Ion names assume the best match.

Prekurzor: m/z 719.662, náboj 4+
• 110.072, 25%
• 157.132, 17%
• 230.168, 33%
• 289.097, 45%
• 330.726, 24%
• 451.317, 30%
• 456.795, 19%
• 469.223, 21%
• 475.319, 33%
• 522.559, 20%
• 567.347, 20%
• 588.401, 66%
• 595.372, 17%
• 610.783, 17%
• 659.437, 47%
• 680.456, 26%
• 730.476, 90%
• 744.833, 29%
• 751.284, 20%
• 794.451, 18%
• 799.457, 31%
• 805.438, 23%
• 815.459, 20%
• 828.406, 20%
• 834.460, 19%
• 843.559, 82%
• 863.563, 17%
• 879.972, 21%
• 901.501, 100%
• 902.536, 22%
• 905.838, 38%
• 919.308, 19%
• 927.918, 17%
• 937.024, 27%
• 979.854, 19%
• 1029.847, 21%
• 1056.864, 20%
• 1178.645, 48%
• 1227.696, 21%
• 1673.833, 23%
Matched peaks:
y1 451.317
y3 595.372
y5 799.457
y8 1178.645
y15²⁺ 901.501
y16²⁺ 937.024
b2 475.319
b3 588.401
b4 659.437
b5 730.476
b6 843.559
y13-H2O²⁺ 815.459
internal C(+57.02)AG 289.097
internal PTALLA 567.347
immonium H 110.072
Potential peptides: {"(+304.21)-GLIAAIC(+57.02)AGPTALLAHEIGFGSK(+304.21)": 0.99}
Modifications: a TMTpro tag on the N-terminus, carbamidomethylation on C7 and a TMTpro tag on K23; Formula: C118[13C]14H217N29[15N]4O35S; Share of listed intensity explained: 56%; Backbone bonds with an ion: 11 of 22; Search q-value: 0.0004; Protein: Parkinson disease protein 7 (PARK7, Q99497); Residues: 100-122; Protein's organism: Homo sapiens; Measured neutral mass: 2874.619 Da; Order taken from the database: G1-L2, G9-A15, H16-I18, G19-F20, G21-S22

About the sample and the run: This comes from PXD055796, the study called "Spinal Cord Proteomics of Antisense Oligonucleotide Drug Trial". Sample source (organism): Homo sapiens. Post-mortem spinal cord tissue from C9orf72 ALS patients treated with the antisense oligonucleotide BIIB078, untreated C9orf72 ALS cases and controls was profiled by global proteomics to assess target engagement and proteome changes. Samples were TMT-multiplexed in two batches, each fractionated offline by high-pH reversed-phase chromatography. Experimental condition: run type: fraction series; material: spinal cord tissue; extract: high-pH reversed-phase peptide fraction; fraction: 62. The sample was digested using trypsin. The instrument was Orbitrap Astral, and the fragmentation method was HCD.